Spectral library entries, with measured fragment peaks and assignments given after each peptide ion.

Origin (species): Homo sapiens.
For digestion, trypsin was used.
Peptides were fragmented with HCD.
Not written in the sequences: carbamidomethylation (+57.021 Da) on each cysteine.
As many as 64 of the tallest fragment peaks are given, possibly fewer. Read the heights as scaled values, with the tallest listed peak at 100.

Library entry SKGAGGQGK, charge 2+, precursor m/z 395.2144
129.102	100	y1-H2O
130.086	3	y1-NH3
139.086	2	?
141.102	2	?
147.113	4	y1
149.023	5	?
171.113	3	?
181.097	2	?
186.087	3	GQ internal
186.124	4	y2-H2O
193.007	2	?
198.124	4	b2-H2O
199.108	4	b2-NH3
204.134	11	y2
209.103	3	?
211.018	2	?
214.118	3	?
215.114	1	?
216.134	13	b2
236.997	3	?
238.119	1	?
243.109	6	GGQ internal
249.070	4	?
255.145	2	b3-H2O
260.135	4	?
264.992	6	?
267.081	7	?
273.156	2	b3
285.155	2	?
293.059	2	?
297.119	1	?
300.130	2	GGQG internal
311.070	5	?
314.182	3	y3-H2O
315.166	5	y3-NH3
326.146	4	?
331.198	1	?
332.193	4	y3
343.185	5	y8-NH3(2+)
351.698	10	y8(2+)
353.156	1	?
354.141	7	?
354.177	2	?
360.179	2	?
368.690	1	?
371.167	5	?
372.187	1	y4-NH3
383.166	1	?
386.209	1	parent-H2O(2+)
389.214	5	y4
393.152	1	?
410.178	1	?
411.162	2	?
411.198	1	?
428.188	2	?
429.208	2	y5-NH3
446.235	17	y5
475.263	1	?
517.272	12	y6
539.257	4	?
556.283	6	?
557.268	6	y7-NH3
574.294	94	y7
661.320	1	?
How sure: 99%

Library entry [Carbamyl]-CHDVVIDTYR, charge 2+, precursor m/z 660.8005
204.044	5	b1
250.093	6	?
253.093	21	HD internal
261.144	6	?
270.101	8	?
280.240	4	?
281.068	7	?
296.080	6	?
298.096	25	?
324.076	9	?
338.181	4	y2
341.102	17	b2
352.160	7	HDV internal
396.099	3	?
413.123	17	?
439.102	24	?
439.229	43	y3
451.231	4	HDVV internal
456.129	42	b3
457.748	4	?
484.195	3	?
510.176	4	?
512.190	10	?
527.200	5	a4
538.169	14	?
550.279	4	y9-H2O(2+)
554.255	20	y4
555.194	22	b4
559.284	82	y9(2+)
611.254	5	?
621.782	8	?
625.861	13	?
628.346	41	?
630.293	11	?
630.789	12	?
632.369	4	?
632.865	19	?
633.379	10	?
634.391	4	?
637.239	8	?
639.298	57	?
640.843	9	?
646.881	6	?
647.308	14	?
647.821	8	?
652.287	52	parent-NH3(2+)
654.267	10	b5
667.340	49	y5
698.438	4	?
749.407	8	?
766.407	79	y6
848.475	3	?
865.476	67	y7
882.365	4	?
914.490	4	?
920.506	3	?
951.603	3	?
952.568	6	?
980.502	100	y8
1117.557	15	y9
1127.569	3	?
1175.548	8	?
1179.557	3	?
1202.588	4	?
How sure: 99%